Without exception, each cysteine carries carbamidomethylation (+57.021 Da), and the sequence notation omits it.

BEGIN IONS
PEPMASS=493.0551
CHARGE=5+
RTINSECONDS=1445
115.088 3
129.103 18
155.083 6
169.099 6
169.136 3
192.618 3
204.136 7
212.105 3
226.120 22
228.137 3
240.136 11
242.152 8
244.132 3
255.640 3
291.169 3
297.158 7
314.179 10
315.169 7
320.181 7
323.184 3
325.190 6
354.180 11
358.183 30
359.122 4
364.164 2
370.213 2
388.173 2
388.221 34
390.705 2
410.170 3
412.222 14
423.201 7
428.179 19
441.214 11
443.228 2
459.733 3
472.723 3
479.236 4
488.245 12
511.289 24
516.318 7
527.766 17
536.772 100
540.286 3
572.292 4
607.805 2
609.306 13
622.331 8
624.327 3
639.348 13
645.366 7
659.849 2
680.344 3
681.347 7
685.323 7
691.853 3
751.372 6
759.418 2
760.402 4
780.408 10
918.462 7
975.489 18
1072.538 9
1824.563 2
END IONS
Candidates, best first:
  DKAPVQPQQSPAAAPGGTDEKPSGK (0.99)
Modifications: none
Elemental formula: C104H169N31O38
Theoretical neutral mass: 2460.2245 Da
Error: +5.9 ppm
Backbone bonds with an ion: 16 of 24
From protein: 26S proteasome non-ATPase regulatory subunit 2 (PSMD2, Q13200)
Location: 7-31
Organism: Homo sapiens
Order not shown by the fragments: D1-K2, P7-S10, P11-A12, G17-D19, G24-K25
Annotation:
204.136	y2
291.169	y3
388.221	y4
516.318	y5
645.366	y6
323.184	y6++
918.462	y9
459.733	y9++
975.489	y10
488.245	y10++
1072.538	y11
536.772	y11++
358.183	y11+++
572.292	y12++
607.805	y13++
691.853	y15++
244.132	b2
315.169	b3
412.222	b4
511.289	b5
639.348	b6
320.181	b6++
540.286	b10++
624.327	b12++
659.849	b13++
129.103	y1-H2O
370.213	y4-H2O
314.179	y6-H2O++
479.236	y10-H2O++
527.766	y11-H2O++
226.120	b2-H2O
297.158	b3-H2O
622.331	b6-NH3
155.083	PG internal
169.099	AP internal
212.105	PGG internal
228.137	VQ internal
240.136	PAA internal
325.190	PVQ internal
354.180	QPQ internal
428.179	PGGTD internal
441.214	PQQS internal
609.306	PQQSPA internal

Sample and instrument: Sample: Homo sapiens. The protein sample was treated with trypsin for digestion. Tandem mass spectra were obtained by HCD.